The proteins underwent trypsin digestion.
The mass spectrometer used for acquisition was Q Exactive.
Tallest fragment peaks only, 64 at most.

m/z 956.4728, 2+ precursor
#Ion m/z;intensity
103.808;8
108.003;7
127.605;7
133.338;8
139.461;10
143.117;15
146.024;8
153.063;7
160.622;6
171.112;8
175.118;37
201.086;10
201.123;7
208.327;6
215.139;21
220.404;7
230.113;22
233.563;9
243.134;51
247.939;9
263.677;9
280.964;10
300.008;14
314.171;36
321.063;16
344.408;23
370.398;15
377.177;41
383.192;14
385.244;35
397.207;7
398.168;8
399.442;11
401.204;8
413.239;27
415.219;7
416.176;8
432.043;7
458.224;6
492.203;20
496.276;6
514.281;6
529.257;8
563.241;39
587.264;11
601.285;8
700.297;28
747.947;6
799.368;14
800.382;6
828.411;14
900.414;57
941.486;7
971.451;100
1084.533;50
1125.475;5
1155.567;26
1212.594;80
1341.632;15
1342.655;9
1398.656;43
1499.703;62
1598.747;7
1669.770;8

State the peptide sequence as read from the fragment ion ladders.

The 2+ precursor ion, m/z 956.4728, has neutral mass 1910.931 Da.

y ions read from the C-terminal end; the starting point is water plus a proton (19.018):
y1 175.118: +156.100 = R
y3 377.177: +202.059 = a gap that may be A + M, or C + V, or D + S (this step gives no order)
y4 492.203: +115.026 = D
y5 563.241: +71.038 = A
y6 700.297: +137.056 = H
y7 799.368: +99.071 = V
y8 900.414: +101.046 = T
y9 971.451: +71.037 = A
y10 1084.533: +113.082 = L/I
y11 1155.567: +71.034 = A
y12 1212.594: +57.027 = G
y13 1341.632: +129.038 = E
y14 1398.656: +57.024 = G
y15 1499.703: +101.047 = T
Whole peptide (MH+) minus the last y ion: 412.24 = an unread stretch

b-ion ladder, read starting at the N-terminus, from a single proton (1.007):
b2 243.134: +242.127 = a gap that may be E + L/I, or K + N (this step gives no order)
b3 314.171: +71.037 = A
b4 413.239: +99.068 = V
b5 514.281: +101.042 = T
b? 828.411: +314.130 = a gap that may be Q + W (this step gives no order)
b? 941.486: +113.075 = L/I

So far the sequence reads (242.127 Da)AVTGEGALATVHAD(202.059 Da)R, with masses in place of the unread parts. Each L may be isoleucine.

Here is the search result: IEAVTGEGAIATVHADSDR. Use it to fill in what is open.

IE weighs 242.127, for the gap of 242.127.
SD weighs 202.059, for the gap of 202.059.
Total: 1910.933 Da calculated, 1910.931 Da from the precursor.

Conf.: secure, 99%
What each peak is: 971.451 y9; 1212.594 y12; 1499.703 y15; 900.414 y8; 243.134 b2; 1084.533 y10; 1398.656 y14; 377.177 y3; 563.241 y5; 175.118 y1; 314.171 b3; 385.244 a4; 700.297 y6; 413.239 b4; 1155.567 y11; 215.139 a2; 492.203 y4; 143.117 int(AV-CO); 1341.632 y13; 799.368 y7; 828.411 b9; 201.086 int(EA); 171.112 int(AV); 401.204 int(EAVT); 201.123 int(VT); 941.486 b10; 496.276 b5-H2O; 514.281 b5